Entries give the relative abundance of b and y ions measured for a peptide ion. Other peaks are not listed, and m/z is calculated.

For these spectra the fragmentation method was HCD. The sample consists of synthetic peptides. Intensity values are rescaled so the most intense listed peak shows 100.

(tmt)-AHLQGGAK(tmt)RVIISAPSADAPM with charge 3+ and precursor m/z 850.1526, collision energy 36
150.058 [2.0] (y(1))
247.111 [100.0] (y(2))
301.207 [8.0] (b(1))
318.148 [5.0] (y(3))
438.266 [11.0] (b(2))
551.350 [5.0] (b(3))
611.377 [2.0] (b(8)++)
679.409 [4.0] (b(4))
688.297 [1.0] (y(7))
689.428 [3.0] (b(9)++)
738.962 [5.0] (b(10)++)
795.504 [9.0] (b(11)++)
852.046 [9.0] (b(12)++)
895.562 [11.0] (b(13)++)
931.080 [13.0] (b(14)++)
1023.123 [4.0] (b(16)++)
1058.641 [3.0] (b(17)++)
1116.155 [54.0] (b(18)++)
1151.673 [8.0] (b(19)++)

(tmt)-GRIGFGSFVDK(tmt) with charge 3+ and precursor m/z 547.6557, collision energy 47
222.150 [24.0] (b(2)++)
278.692 [1.0] (b(3)++)
287.192 [8.0] (b(1))
307.203 [4.0] (b(4)++)
376.276 [100.0] (y(1))
409.248 [9.0] (b(6)++)
443.293 [9.0] (b(2))
452.764 [18.0] (b(7)++)
491.303 [71.0] (y(2))
526.298 [11.0] (b(8)++)
556.377 [1.0] (b(3))
575.832 [3.0] (b(9)++)
590.371 [30.0] (y(3))
613.398 [2.0] (b(4))
633.346 [12.0] (b(10)++)
737.440 [7.0] (y(4))
760.467 [3.0] (b(5))
817.488 [3.0] (b(6))
824.472 [3.0] (y(5))
881.493 [4.0] (y(6))
904.520 [6.0] (b(7))
1051.589 [4.0] (b(8))
1085.583 [2.0] (y(8))
1265.684 [3.0] (b(10))

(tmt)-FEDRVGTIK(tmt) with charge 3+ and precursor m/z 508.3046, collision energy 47
376.276 [100.0] (y(1))
377.239 [40.0] (b(1))
389.208 [14.0] (b(4)++)
451.803 [15.0] (y(6)++)
467.253 [2.0] (b(6)++)
489.360 [31.0] (y(2))
506.281 [36.0] (b(2))
509.316 [7.0] (y(7)++)
517.777 [4.0] (b(7)++)
573.838 [2.0] (y(8)++)
574.319 [2.0] (b(8)++)
590.407 [12.0] (y(3))
621.308 [47.0] (b(3))
647.429 [34.0] (y(4))
746.497 [15.0] (y(5))

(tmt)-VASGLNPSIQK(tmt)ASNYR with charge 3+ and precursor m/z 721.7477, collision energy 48
175.119 [59.0] (y(1))
329.239 [100.0] (b(1))
338.182 [19.0] (y(2))
400.276 [59.0] (b(2))
452.225 [8.0] (y(3))
487.308 [46.0] (b(3))
539.257 [10.0] (y(4))
544.329 [99.0] (b(4))
610.294 [13.0] (y(5))
657.413 [34.0] (b(5))
696.893 [3.0] (y(10)++)
771.456 [33.0] (b(6))
810.457 [2.0] (y(12)++)
955.541 [2.0] (b(8))
967.552 [3.0] (y(6))
1095.611 [3.0] (y(7))
1208.695 [2.0] (y(8))
1392.780 [3.0] (y(10))

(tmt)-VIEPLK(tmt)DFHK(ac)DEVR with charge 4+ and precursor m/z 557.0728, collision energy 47
175.119 [70.0] (y(1))
274.187 [84.0] (y(2))
329.239 [100.0] (b(1))
403.230 [52.0] (y(3))
413.214 [30.0] (y(6)++)
442.323 [80.0] (b(2))
486.749 [4.0] (y(7)++)
518.257 [51.0] (y(4))
569.884 [12.0] (b(6)++)
571.365 [99.0] (b(3))
627.397 [87.0] (b(7)++)
668.418 [7.0] (b(4))
688.362 [80.0] (y(5))
700.931 [9.0] (b(8)++)
722.891 [3.0] (y(9)++)
781.502 [6.0] (b(5))
825.421 [21.0] (y(6))
827.959 [4.0] (y(11)++)
972.490 [10.0] (y(7))
1087.517 [6.0] (y(8))

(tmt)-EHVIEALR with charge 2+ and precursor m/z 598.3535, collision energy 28
175.119 [100.0] (y(1))
288.203 [5.0] (y(2))
354.716 [10.0] (b(4)++)
359.213 [34.0] (b(1))
359.240 [65.0] (y(3))
419.237 [48.0] (b(5)++)
454.756 [79.0] (b(6)++)
488.283 [10.0] (y(4))
496.272 [37.0] (b(2))
511.298 [10.0] (b(7)++)
595.340 [44.0] (b(3))
601.367 [28.0] (y(5))
700.435 [20.0] (y(6))
708.424 [24.0] (b(4))
837.467 [95.0] (b(5))
908.504 [29.0] (b(6))
1021.588 [31.0] (b(7))

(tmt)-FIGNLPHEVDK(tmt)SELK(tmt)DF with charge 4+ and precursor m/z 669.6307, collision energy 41
166.086 [1.0] (y(1))
377.239 [28.0] (b(1))
490.323 [18.0] (b(2))
504.795 [8.0] (b(7)++)
547.344 [32.0] (b(3))
569.316 [6.0] (b(8)++)
570.331 [2.0] (b(11)+++)
602.333 [5.0] (y(11)+++)
618.851 [1.0] (b(9)++)
634.684 [2.0] (y(12)+++)
638.371 [8.0] (y(3))
642.356 [1.0] (b(13)+++)
661.387 [100.0] (b(4))
662.897 [16.0] (y(7)++)
676.364 [1.0] (b(10)++)
720.411 [6.0] (y(8)++)
751.455 [6.0] (y(4))
769.945 [13.0] (y(9)++)
774.471 [33.0] (b(5))
834.466 [15.0] (y(10)++)
880.498 [2.0] (y(5))
902.996 [7.0] (y(11)++)
951.522 [6.0] (y(12)++)
967.530 [5.0] (y(6))

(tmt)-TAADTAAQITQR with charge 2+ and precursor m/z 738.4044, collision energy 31
175.119 [38.0] (y(1))
303.178 [6.0] (y(2))
331.218 [39.0] (b(1))
402.255 [32.0] (b(2))
404.225 [10.0] (y(3))
473.292 [21.0] (b(3))
517.309 [8.0] (y(4))
588.319 [100.0] (b(4))
645.368 [9.0] (y(5))
689.367 [20.0] (b(5))
716.405 [90.0] (y(6))
760.404 [36.0] (b(6))
787.442 [14.0] (y(7))
831.441 [35.0] (b(7))
888.490 [90.0] (y(8))
959.500 [49.0] (b(8))
1003.517 [20.0] (y(9))
1072.584 [18.0] (b(9))
1074.554 [25.0] (y(10))
1145.591 [39.0] (y(11))
1173.631 [7.0] (b(10))
1301.690 [12.0] (b(11))

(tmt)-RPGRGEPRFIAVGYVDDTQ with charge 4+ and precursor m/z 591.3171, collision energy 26
147.076 [56.0] (y(1))
248.124 [17.0] (y(2))
348.727 [1.0] (b(4)++)
441.759 [11.0] (b(6)++)
489.623 [2.0] (b(11)+++)
522.646 [5.0] (b(12)+++)
541.653 [12.0] (b(13)+++)
596.007 [49.0] (b(14)+++)
629.030 [37.0] (b(15)+++)
667.372 [55.0] (b(16)+++)
705.715 [100.0] (b(17)+++)
739.397 [23.0] (b(18)+++)
811.976 [2.0] (b(13)++)
893.507 [3.0] (b(14)++)

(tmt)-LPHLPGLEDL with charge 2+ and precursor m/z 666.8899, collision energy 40
132.102 [7.0] (y(1))
247.129 [6.0] (y(2))
343.254 [88.0] (b(1))
376.171 [1.0] (y(3))
394.255 [3.0] (b(5)++)
422.766 [18.0] (b(6)++)
440.307 [20.0] (b(2))
479.308 [2.0] (b(7)++)
543.829 [1.0] (b(8)++)
577.366 [100.0] (b(3))
601.343 [2.0] (b(9)++)
643.330 [14.0] (y(6))
690.450 [30.0] (b(4))
844.524 [2.0] (b(6))

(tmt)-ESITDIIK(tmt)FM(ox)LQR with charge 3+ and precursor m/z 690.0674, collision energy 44
175.119 [71.0] (y(1))
303.178 [10.0] (y(2))
359.213 [47.0] (b(1))
416.262 [15.0] (y(3))
446.245 [44.0] (b(2))
559.329 [28.0] (b(3))
563.297 [1.0] (y(4))
647.399 [7.0] (y(8)++)
660.377 [12.0] (b(4))
679.918 [44.0] (b(8)++)
753.453 [18.0] (b(9)++)
775.404 [100.0] (b(5))
826.970 [1.0] (b(10)++)
888.488 [29.0] (b(6))
1001.572 [14.0] (b(7))